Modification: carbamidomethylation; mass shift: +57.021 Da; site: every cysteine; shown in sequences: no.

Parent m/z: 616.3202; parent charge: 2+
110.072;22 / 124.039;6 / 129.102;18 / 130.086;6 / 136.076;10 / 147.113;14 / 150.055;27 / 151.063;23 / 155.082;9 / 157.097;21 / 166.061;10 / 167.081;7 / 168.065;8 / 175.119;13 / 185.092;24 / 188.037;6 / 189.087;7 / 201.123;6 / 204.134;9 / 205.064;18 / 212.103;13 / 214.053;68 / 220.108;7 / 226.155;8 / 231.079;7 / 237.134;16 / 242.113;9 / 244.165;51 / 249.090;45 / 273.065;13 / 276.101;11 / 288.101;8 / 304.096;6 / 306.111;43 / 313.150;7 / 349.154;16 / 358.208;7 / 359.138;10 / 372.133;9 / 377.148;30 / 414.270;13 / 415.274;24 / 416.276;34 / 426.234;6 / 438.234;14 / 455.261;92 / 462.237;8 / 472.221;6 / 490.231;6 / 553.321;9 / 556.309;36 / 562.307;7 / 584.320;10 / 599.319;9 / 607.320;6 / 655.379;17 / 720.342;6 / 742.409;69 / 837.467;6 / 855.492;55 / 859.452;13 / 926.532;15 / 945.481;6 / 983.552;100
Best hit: TM[Oxidation]GALSVTPNPK [firm]
Monoisotopic mass: 1230.6278 Da; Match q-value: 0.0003; Protein's organism: Phaffia rhodozyma; Stretches of unproven order: T1-M2
Assigned peaks:
ion	m/z
y10	983.552
y4	455.261
y7	742.409
y8	855.492
y2	244.165
b2	249.090
b3	306.111
y5	556.309
b4	377.148
b2-CH4SO	185.092
y1-H2O	129.102
internal-M[Oxidation]G	205.064
y6	655.379
a4	349.154
y9	926.532
y4-NH3	438.234
y1	147.113
internal-PN	212.103
internal-M[Oxidation]GA	276.101
b4-H2O	359.138
p-CH4SO++	584.320
b3-CH4SO	242.113
a5	462.237
y2-H2O	226.155
b3-H2O	288.101
b2-H2O	231.079
y3	358.208
b4-CH4SO	313.150
b5-H2O	472.221
internal-LS	201.123
b5	490.231
y1-NH3	130.086
b5-CH4SO	426.234
p-H2O++	607.320

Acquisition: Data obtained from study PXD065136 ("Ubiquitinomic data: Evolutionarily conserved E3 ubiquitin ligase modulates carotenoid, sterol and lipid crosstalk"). This one is from Phaffia rhodozyma. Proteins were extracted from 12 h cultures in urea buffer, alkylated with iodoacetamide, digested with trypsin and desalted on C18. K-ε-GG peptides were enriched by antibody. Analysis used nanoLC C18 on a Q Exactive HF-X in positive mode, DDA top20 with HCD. Conditions of this sample: strain: CBS 6938; material: cells; time: 12 h culture; extract: K-ε-GG ubiquitin remnant peptide enrichment. Protease for the digest: trypsin. Fragmentation was carried out by HCD, with Q Exactive HF-X as the instrument.